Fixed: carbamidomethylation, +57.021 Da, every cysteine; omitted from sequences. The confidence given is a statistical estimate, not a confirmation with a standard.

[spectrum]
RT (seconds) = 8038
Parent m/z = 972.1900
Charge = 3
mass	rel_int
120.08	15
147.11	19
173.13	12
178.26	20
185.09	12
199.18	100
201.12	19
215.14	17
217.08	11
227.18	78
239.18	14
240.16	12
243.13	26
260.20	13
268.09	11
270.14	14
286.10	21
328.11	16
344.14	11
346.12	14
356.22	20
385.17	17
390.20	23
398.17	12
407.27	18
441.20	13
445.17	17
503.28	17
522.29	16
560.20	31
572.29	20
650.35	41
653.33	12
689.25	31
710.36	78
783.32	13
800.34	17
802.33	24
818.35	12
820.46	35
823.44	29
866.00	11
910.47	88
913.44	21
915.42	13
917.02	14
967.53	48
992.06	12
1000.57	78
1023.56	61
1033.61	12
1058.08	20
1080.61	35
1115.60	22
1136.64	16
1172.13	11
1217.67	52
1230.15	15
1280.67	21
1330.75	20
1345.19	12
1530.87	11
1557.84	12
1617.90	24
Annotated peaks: 147.11 is y1 +K, 390.20 is y3 +NE, 503.28 is y4 +L, 650.35 is y5 +F, 820.46 is y7 +GI, 967.53 is y8 +F, 1080.61 is y9 +L, 1217.67 is y10 +H, 1330.75 is y11 +I, 1530.87 is y13 +SL, 1617.90 is y14 +S, 866.00 is y15^2 +L, 1000.57 is y18^2 +PAT, 1058.08 is y19^2 +D, 1115.60 is y20^2 +D, 1172.13 is y21^2 +L, 227.18 is b2 +IL, 356.22 is b3 +E, 572.29 is b5 +TD, 199.18 is a2, 173.13 is int. LS-28, 201.12 is int. LS, 215.14 is int. TL, 217.08 is int. TD, 243.13 is int. LE, 270.14 is int. PAT, 328.11 is int. DDP, 344.14 is int. DLD, 346.12 is int. ETD, 385.17 is int. DPAT, 441.20 is int. LDDP, 120.08 is immonium F
Rank 1: ILETDLDDPATLSSLIHLFGIFLNEK
Assignment confidence: 99%
Theoretical neutral mass: 2913.5375 Da
Bonds covered: 18 of 25
From protein: E3 ubiquitin-protein ligase TOM1 (TOM1, Q03280)
Position in protein: 1332-1357
Observed mass: 2913.548 Da
Residues the ladder does not order: T4-D5, P9-T11, S14-L15, G20-I21, N24-E25

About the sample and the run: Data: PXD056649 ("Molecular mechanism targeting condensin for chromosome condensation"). The sample was taken from Saccharomyces cerevisiae. Protein cleavage by trypsin. Spectrometer: Orbitrap Fusion Lumos.